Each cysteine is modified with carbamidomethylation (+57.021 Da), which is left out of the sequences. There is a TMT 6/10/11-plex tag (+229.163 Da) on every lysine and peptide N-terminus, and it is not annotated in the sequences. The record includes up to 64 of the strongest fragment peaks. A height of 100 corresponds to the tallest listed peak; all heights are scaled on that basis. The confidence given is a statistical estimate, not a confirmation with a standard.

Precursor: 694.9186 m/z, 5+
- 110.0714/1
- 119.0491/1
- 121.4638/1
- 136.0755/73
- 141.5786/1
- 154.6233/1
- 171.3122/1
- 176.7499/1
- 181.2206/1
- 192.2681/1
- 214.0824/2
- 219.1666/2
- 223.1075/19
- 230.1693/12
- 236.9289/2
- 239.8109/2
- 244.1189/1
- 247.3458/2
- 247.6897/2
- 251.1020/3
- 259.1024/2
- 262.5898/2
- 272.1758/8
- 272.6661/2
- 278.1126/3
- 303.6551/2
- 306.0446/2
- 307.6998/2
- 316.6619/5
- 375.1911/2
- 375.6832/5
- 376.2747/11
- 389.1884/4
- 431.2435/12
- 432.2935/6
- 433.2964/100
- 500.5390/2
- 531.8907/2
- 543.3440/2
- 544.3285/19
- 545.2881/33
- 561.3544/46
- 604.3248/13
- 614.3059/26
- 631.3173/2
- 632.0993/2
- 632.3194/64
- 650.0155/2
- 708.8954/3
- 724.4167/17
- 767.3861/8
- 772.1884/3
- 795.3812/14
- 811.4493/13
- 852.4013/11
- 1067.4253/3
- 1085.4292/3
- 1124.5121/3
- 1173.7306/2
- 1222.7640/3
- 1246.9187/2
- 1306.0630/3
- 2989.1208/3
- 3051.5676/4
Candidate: SGGNSYGSGGASYNPGSHGGYGGGSGGGSSYQGK [high, 90%]
Modified residues: only the fixed ones; Elemental formula: C139[13C]8H214N42[15N]2O54; Calculated monoisotopic mass: 3469.5561 Da; Error: +0.1 ppm; Matched intensity: 84%; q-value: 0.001; Protein's organism: Homo sapiens; Neutral mass: 3469.557 Da; Stretches of unproven order: S1-G3, S8-A11, S12-S29
Annotation: {"376.2747": "y(1)", "433.2964": "y(2)", "561.3544": "y(3)", "724.4167": "y(4)", "811.4493": "y(5)", "431.2435": "b(3)", "545.2881": "b(4)", "632.3194": "b(5)", "795.3812": "b(6)", "852.4013": "b(7)", "1124.5121": "b(11)", "543.3440": "y(3)-18", "544.3285": "y(3)-17", "272.6661": "y(3)-17(2+)", "614.3059": "b(5)-18", "604.3248": "a(5)", "767.3861": "a(6)", "223.1075": "int. SY-28", "251.1020": "int. SY", "259.1024": "int. GNS", "278.1126": "int. YN", "110.0714": "Imm-H", "136.0755": "Imm-Y", "230.1693": "intact tag"}

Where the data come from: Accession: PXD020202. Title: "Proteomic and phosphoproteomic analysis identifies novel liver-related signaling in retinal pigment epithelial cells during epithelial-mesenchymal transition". The sample was prepared from Homo sapiens. Recorded for this sample: strain: hiPSC-derived retinal pigment epithelium (from IMR-90 fibroblast iPSCs); material: cells. Proteins were subjected to digestion with trypsin. The mass spectrometer used for acquisition was Q Exactive. Fragment m/z values are singly charged equivalents where a charge could be assigned, and as recorded otherwise.